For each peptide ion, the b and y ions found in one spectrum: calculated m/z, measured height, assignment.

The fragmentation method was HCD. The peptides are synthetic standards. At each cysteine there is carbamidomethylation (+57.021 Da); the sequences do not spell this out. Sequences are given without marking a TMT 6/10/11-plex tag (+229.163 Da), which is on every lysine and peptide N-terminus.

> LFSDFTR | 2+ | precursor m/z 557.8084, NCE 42
Mz:175.12 rel:770 ion:y1+ / Mz:276.17 rel:100 ion:y2+ / Mz:343.25 rel:380 ion:b1+ /
Mz:423.24 rel:830 ion:y3+ / Mz:490.32 rel:190 ion:b2+ / Mz:538.26 rel:50 ion:y4+ /
Mz:577.35 rel:110 ion:b3+ / Mz:625.29 rel:70 ion:y5+ / Mz:692.38 rel:1000 ion:b4+ /
Mz:772.36 rel:180 ion:y6+ / Mz:839.45 rel:110 ion:b5+

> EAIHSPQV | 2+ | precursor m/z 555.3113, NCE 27
Mz:246.14 rel:80 ion:y2+ / Mz:340.70 rel:70 ion:b4++ / Mz:343.20 rel:1000 ion:y3+ /
Mz:359.21 rel:20 ion:b1+ / Mz:384.22 rel:170 ion:b5++ / Mz:430.23 rel:240 ion:y4+ /
Mz:432.74 rel:120 ion:b6++ / Mz:496.77 rel:600 ion:b7++ / Mz:543.33 rel:200 ion:b3+ /
Mz:567.29 rel:30 ion:y5+ / Mz:680.39 rel:420 ion:b4+ / Mz:751.41 rel:10 ion:y7+ /
Mz:767.42 rel:890 ion:b5+

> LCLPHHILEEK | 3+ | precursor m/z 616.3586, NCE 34
Mz:343.25 rel:80 ion:b1+ / Mz:376.28 rel:250 ion:y1+ / Mz:425.74 rel:100 ion:b5++ /
Mz:494.27 rel:170 ion:b6++ / Mz:499.30 rel:50 ion:y6++ / Mz:503.28 rel:320 ion:b2+ /
Mz:505.32 rel:160 ion:y2+ / Mz:550.82 rel:60 ion:b7++ / Mz:607.36 rel:20 ion:b8++ /
Mz:616.37 rel:1000 ion:b3+ / Mz:634.36 rel:200 ion:y3+ / Mz:671.88 rel:20 ion:b9++ /
Mz:713.42 rel:60 ion:b4+ / Mz:747.45 rel:510 ion:y4+ / Mz:850.48 rel:500 ion:b5+ /
Mz:860.53 rel:250 ion:y5+ / Mz:987.54 rel:10 ion:b6+ / Mz:997.59 rel:50 ion:y6+ /
Mz:1134.65 rel:10 ion:y7+ / Mz:1231.70 rel:10 ion:y8+

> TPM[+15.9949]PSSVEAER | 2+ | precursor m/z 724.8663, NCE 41
Mz:175.12 rel:904 ion:y1+ / Mz:304.16 rel:68 ion:y2+ / Mz:331.22 rel:1000 ion:b1+ /
Mz:375.20 rel:466 ion:y3+ / Mz:428.27 rel:14 ion:b2+ / Mz:437.72 rel:82 ion:y8++ /
Mz:504.24 rel:68 ion:y4+ / Mz:575.31 rel:123 ion:b3+ / Mz:603.31 rel:110 ion:y5+ /
Mz:690.34 rel:178 ion:y6+ / Mz:777.37 rel:110 ion:y7+ / Mz:846.42 rel:27 ion:b6+ /
Mz:874.43 rel:644 ion:y8+ / Mz:1118.51 rel:41 ion:y10+

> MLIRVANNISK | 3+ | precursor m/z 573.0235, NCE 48
Mz:361.21 rel:590 ion:b1+ / Mz:372.24 rel:120 ion:b4++ / Mz:376.28 rel:470 ion:y1+ /
Mz:457.30 rel:50 ion:b6++ / Mz:463.31 rel:850 ion:y2+ / Mz:474.29 rel:1000 ion:b2+ /
Mz:514.32 rel:110 ion:b7++ / Mz:571.34 rel:260 ion:b8++ / Mz:576.39 rel:170 ion:y3+ /
Mz:587.38 rel:380 ion:b3+ / Mz:627.88 rel:30 ion:b9++ / Mz:690.43 rel:100 ion:y4+ /
Mz:743.48 rel:20 ion:b4+ / Mz:804.48 rel:50 ion:y5+ / Mz:842.55 rel:20 ion:b5+ /
Mz:875.51 rel:70 ion:y6+ / Mz:974.58 rel:30 ion:y7+ / Mz:1141.67 rel:80 ion:b8+

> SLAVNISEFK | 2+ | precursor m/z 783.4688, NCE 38
Mz:317.20 rel:710 ion:b1+ / Mz:376.28 rel:490 ion:y1+ / Mz:430.29 rel:660 ion:b2+ /
Mz:501.32 rel:1000 ion:b3+ / Mz:523.34 rel:440 ion:y2+ / Mz:600.39 rel:450 ion:b4+ /
Mz:652.39 rel:150 ion:y3+ / Mz:714.43 rel:490 ion:b5+ / Mz:739.42 rel:410 ion:y4+ /
Mz:827.52 rel:170 ion:b6+ / Mz:852.50 rel:120 ion:y5+ / Mz:914.55 rel:70 ion:b7+ /
Mz:966.55 rel:200 ion:y6+ / Mz:1043.59 rel:90 ion:b8+ / Mz:1065.61 rel:110 ion:y7+ /
Mz:1136.65 rel:100 ion:y8+ / Mz:1190.66 rel:30 ion:b9+ / Mz:1249.74 rel:40 ion:y9+

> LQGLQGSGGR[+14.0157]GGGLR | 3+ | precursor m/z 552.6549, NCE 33
Mz:175.12 rel:890 ion:y1+ / Mz:343.25 rel:590 ion:b1+ / Mz:372.22 rel:70 ion:y8++ /
Mz:402.25 rel:70 ion:y4+ / Mz:444.24 rel:130 ion:y10++ / Mz:459.27 rel:520 ion:y5+ /
Mz:471.31 rel:340 ion:b2+ / Mz:508.27 rel:80 ion:y11++ / Mz:528.33 rel:950 ion:b3+ /
Mz:564.82 rel:130 ion:y12++ / Mz:593.33 rel:630 ion:y13++ / Mz:599.35 rel:380 ion:b10++ /
Mz:641.42 rel:780 ion:b4+ / Mz:656.37 rel:140 ion:b12++ / Mz:657.36 rel:1000 ion:y14++ /
Mz:684.88 rel:200 ion:b13++ / Mz:741.42 rel:750 ion:b14++ / Mz:743.43 rel:460 ion:y8+ /
Mz:769.48 rel:170 ion:b5+ / Mz:826.50 rel:110 ion:b6+

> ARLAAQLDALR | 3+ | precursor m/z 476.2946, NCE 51
Mz:175.12 rel:1000 ion:y1+ / Mz:229.16 rel:230 ion:b2++ / Mz:285.70 rel:30 ion:b3++ /
Mz:288.20 rel:80 ion:y2+ / Mz:301.21 rel:230 ion:b1+ / Mz:321.22 rel:60 ion:b4++ /
Mz:356.74 rel:110 ion:b5++ / Mz:359.24 rel:450 ion:y3+ / Mz:420.77 rel:250 ion:b6++ /
Mz:457.31 rel:60 ion:b2+ / Mz:474.27 rel:130 ion:y4+ / Mz:477.31 rel:30 ion:b7++ /
Mz:534.82 rel:140 ion:b8++ / Mz:570.39 rel:10 ion:b3+ / Mz:587.35 rel:70 ion:y5+ /
Mz:641.43 rel:30 ion:b4+ / Mz:712.47 rel:90 ion:b5+ / Mz:715.41 rel:20 ion:y6+ /
Mz:786.45 rel:30 ion:y7+ / Mz:840.53 rel:90 ion:b6+ / Mz:857.48 rel:40 ion:y8+ /
Mz:970.57 rel:20 ion:y9+ / Mz:1068.64 rel:40 ion:b8+

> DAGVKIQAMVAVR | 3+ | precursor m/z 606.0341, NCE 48
Mz:175.12 rel:1000 ion:y1+ / Mz:274.19 rel:70 ion:y2+ / Mz:345.20 rel:570 ion:b1+ /
Mz:416.23 rel:180 ion:b2+ / Mz:444.29 rel:80 ion:y4+ / Mz:465.29 rel:700 ion:b5++ /
Mz:473.26 rel:470 ion:b3+ / Mz:521.84 rel:210 ion:b6++ / Mz:572.32 rel:340 ion:b4+ /
Mz:575.33 rel:80 ion:y5+ / Mz:585.87 rel:610 ion:b7++ / Mz:621.38 rel:460 ion:b8++ /
Mz:622.89 rel:40 ion:y9++ / Mz:646.37 rel:150 ion:y6+ / Mz:686.90 rel:110 ion:b9++ /
Mz:736.45 rel:70 ion:y12++ / Mz:774.43 rel:140 ion:y7+ / Mz:887.51 rel:80 ion:y8+

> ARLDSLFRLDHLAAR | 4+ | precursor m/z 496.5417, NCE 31
Mz:175.12 rel:70 ion:y1+ / Mz:229.16 rel:20 ion:b2++ / Mz:284.17 rel:20 ion:y5++ /
Mz:317.19 rel:50 ion:y3+ / Mz:343.21 rel:330 ion:b4++ / Mz:386.73 rel:10 ion:b5++ /
Mz:396.91 rel:30 ion:b8+++ / Mz:430.28 rel:40 ion:y4+ / Mz:443.27 rel:20 ion:b6++ /
Mz:472.94 rel:1000 ion:b10+++ / Mz:516.81 rel:10 ion:b7++ / Mz:518.63 rel:50 ion:b11+++ /
Mz:549.81 rel:20 ion:y9++ / Mz:556.32 rel:30 ion:b12+++ / Mz:567.34 rel:380 ion:y5+ /
Mz:580.00 rel:80 ion:b13+++ / Mz:603.68 rel:50 ion:b14+++ / Mz:606.35 rel:20 ion:y10++ /
Mz:649.87 rel:180 ion:y11++ / Mz:682.36 rel:10 ion:y6+ / Mz:707.38 rel:10 ion:y12++ /
Mz:777.44 rel:10 ion:b11++

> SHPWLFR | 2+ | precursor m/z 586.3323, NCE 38
Mz:175.12 rel:730 ion:y1+ / Mz:317.20 rel:520 ion:b1+ / Mz:322.19 rel:110 ion:y2+ /
Mz:359.71 rel:20 ion:y5++ / Mz:369.20 rel:400 ion:b4++ / Mz:425.74 rel:300 ion:b5++ /
Mz:428.23 rel:30 ion:y6++ / Mz:435.27 rel:80 ion:y3+ / Mz:454.26 rel:1000 ion:b2+ /
Mz:499.28 rel:30 ion:b6++ / Mz:551.31 rel:50 ion:b3+ / Mz:621.35 rel:70 ion:y4+ /
Mz:718.40 rel:690 ion:y5+ / Mz:737.39 rel:180 ion:b4+ / Mz:850.48 rel:130 ion:b5+ /
Mz:855.46 rel:180 ion:y6+